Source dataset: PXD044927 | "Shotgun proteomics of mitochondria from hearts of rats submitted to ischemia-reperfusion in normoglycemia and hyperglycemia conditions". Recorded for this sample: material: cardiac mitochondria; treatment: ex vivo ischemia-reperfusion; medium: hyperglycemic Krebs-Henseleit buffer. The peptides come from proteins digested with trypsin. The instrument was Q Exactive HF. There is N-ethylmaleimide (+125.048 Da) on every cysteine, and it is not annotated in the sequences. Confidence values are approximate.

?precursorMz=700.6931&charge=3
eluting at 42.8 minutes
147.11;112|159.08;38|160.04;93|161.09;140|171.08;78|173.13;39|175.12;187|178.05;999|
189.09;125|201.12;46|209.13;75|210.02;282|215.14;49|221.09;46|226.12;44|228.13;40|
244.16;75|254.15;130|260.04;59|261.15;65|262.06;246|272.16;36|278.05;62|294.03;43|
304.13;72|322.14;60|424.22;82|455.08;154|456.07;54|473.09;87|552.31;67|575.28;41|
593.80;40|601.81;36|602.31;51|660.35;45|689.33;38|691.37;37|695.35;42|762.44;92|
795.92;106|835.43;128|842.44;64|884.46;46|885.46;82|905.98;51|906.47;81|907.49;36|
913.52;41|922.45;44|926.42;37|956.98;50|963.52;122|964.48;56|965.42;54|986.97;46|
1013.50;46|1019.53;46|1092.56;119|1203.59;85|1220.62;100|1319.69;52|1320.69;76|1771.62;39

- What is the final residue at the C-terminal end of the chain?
  Lysine (K)

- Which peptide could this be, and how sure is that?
  #1 TSTGYGTLVQEGGSPIKYNK	confident

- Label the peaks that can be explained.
  a2 at 161.09; internal-GTL-H2O at 254.15; b2 at 189.09; y9 at 963.52; y10 at 1092.56; y1 at 147.11; y15^2+ at 795.92; y11 at 1220.62; y6 at 762.44; y11-NH3 at 1203.59; y3 at 424.22; b2-H2O at 171.08; y12 13C at 1320.69; internal-TGY-H2O at 304.13; y4 at 552.31; y2 at 261.15; internal-TGY at 322.14; y12 at 1319.69; y11-NH3^2+ at 602.31; y12^2+ at 660.35; y11-H2O^2+ at 601.81; internal-GTL at 272.16

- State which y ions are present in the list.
  y1, y2, y3, y4, y6, y9, y10, y11, y12 and y15.

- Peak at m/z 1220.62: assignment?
  The peak at m/z 1220.62 comes from y11, that is, the last 11 residues (QEGGSPIKYNK), charge 1+.

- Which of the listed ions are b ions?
  b2.